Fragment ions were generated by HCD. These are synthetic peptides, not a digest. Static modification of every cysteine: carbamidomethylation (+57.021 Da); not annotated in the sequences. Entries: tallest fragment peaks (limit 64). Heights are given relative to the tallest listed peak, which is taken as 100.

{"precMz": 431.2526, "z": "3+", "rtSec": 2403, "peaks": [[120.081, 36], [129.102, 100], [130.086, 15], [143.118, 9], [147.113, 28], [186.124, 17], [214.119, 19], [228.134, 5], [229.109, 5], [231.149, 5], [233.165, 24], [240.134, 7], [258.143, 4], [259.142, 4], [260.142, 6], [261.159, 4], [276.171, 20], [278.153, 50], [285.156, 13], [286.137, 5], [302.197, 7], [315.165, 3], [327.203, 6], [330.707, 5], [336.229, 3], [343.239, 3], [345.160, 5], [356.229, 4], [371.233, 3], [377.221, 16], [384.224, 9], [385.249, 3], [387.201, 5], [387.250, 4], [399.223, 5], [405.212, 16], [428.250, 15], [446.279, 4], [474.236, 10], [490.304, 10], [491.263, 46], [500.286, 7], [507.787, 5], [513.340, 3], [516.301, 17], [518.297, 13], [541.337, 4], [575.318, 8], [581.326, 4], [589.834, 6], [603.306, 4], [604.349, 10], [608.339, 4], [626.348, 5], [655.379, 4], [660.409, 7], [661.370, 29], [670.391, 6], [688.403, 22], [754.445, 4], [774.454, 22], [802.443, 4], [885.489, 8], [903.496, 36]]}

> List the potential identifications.
LFKELGINVMK
Confidence: 0.99

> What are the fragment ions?
120.081 -> immonium F, 129.102 -> y1-H2O, 130.086 -> y1-NH3, 147.113 -> y1, 186.124 -> b3-H2O++, 214.119 -> int. NV, 228.134 -> int. IN, 233.165 -> a2, 240.134 -> int. KE-H2O, 258.143 -> int. KE, 260.142 -> y2-H2O, 261.159 -> b2, 276.171 -> int. FK, 278.153 -> y2, 285.156 -> int. GIN, 327.203 -> int. INV, 345.160 -> int. NVM, 377.221 -> y3, 384.224 -> int. GINV, 387.201 -> int. FKE-H2O, 405.212 -> int. FKE, 428.250 -> int. KELG, 474.236 -> y4-NH3, 490.304 -> a4, 491.263 -> y4, 500.286 -> b4-H2O, 507.787 -> y9-NH3++, 516.301 -> y9++, 518.297 -> b4, 589.834 -> y10++, 604.349 -> y5, 660.409 -> a6, 661.370 -> y6, 670.391 -> b6-H2O, 688.403 -> b6, 774.454 -> y7, 885.489 -> y8-H2O, 903.496 -> y8

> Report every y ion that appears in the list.
y1, y2, y3, y4, y5, y6, y7, y8, y9 and y10.

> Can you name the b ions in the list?
b2, b4 and b6.